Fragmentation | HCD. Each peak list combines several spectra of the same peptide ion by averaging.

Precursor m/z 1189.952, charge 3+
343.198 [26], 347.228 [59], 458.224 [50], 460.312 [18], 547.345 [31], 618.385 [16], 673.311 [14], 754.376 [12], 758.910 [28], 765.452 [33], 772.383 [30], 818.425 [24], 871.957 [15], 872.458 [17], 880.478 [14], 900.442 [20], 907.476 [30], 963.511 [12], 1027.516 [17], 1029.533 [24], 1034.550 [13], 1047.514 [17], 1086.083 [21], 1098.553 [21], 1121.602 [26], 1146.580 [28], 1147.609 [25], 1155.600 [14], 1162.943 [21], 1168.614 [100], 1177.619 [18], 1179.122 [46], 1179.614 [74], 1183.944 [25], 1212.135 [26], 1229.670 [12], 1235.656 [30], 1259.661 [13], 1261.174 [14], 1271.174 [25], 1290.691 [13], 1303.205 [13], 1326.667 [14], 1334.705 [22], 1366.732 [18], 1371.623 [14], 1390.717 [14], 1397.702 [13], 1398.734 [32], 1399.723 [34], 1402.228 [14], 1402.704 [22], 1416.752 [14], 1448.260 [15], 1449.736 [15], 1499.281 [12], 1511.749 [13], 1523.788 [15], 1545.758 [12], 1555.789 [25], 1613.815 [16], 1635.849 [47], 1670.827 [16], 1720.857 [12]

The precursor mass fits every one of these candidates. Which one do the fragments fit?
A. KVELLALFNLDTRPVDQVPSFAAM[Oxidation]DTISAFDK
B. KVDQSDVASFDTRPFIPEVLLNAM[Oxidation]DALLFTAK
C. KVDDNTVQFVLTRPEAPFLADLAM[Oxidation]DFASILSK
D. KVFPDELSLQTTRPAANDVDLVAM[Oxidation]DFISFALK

Candidate C.

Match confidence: 99%
Identified fragments: {"1168.614": "precursor-CH4SO+++", "1179.614": "b21++ 13C", "347.228": "y3", "458.224": "b4", "1179.122": "b21++", "765.452": "y7", "1398.734": "y25++", "547.345": "y5", "1235.656": "b22++", "772.383": "b7", "907.476": "b16++", "758.910": "b13++", "1146.580": "b10", "343.198": "b3", "1121.602": "b20++", "1183.944": "precursor-H2O+++", "1271.174": "b23++", "1029.533": "b18++", "1334.705": "y24++", "1098.553": "y10", "1086.083": "b19++", "900.442": "b8", "460.312": "y4", "1366.732": "y25-CH4SO++", "872.458": "a8", "1047.514": "b9", "1027.516": "y9", "1670.827": "y30++", "618.385": "y6", "1448.260": "y26++", "871.957": "b15++", "1326.667": "y12", "880.478": "y8", "673.311": "b6", "1261.174": "y23++", "1397.702": "y13", "1259.661": "b11", "1034.550": "y10-CH4SO", "963.511": "y9-CH4SO", "1545.758": "b28-H2O++", "754.376": "b7-H2O"}